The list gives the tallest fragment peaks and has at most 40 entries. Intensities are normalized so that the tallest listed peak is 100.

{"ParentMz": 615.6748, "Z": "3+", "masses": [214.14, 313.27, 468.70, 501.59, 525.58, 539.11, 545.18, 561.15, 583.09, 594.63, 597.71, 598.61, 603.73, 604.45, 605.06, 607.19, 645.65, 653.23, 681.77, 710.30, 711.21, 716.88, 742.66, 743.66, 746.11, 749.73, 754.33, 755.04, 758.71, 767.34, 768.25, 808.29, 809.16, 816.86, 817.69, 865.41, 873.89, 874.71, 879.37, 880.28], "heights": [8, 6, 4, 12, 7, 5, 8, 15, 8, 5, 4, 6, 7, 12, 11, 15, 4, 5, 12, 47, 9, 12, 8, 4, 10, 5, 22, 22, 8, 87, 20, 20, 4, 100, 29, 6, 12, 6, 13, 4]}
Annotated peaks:
y18²⁺	816.86
y17²⁺	767.34
y16²⁺	710.30
y12²⁺	561.15
y9	879.37
y15²⁺	681.77
y19²⁺	873.89
y8	742.66
b2	214.14
y11²⁺	525.58
b3	313.27
y14²⁺	653.23
y9 13C	880.28
y10²⁺	468.70
y8 13C	743.66
Candidate peptides:
* VNVNGGAIALGHPLGATGAR (confidence 99%)
Modified residues: none; Molecular formula: C79H133N27O24; Mass error: +0.5 ppm; Share of listed intensity explained: 55%; Bond coverage: 11 of 19; Order not fixed by the main ion series: A7-I8, P13-R20

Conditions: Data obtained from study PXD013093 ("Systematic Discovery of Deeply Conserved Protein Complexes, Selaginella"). Organism(s): Selaginella moellendorffii. The sample: run type: fraction series; material: green tissue; extract: native protein extract, size exclusion chromatography; fraction: SEC fraction 20. Proteins were cut into peptides with trypsin. Which instrument? Orbitrap Fusion Lumos. Fragment masses are of low resolution, good to about 0.5 m/z.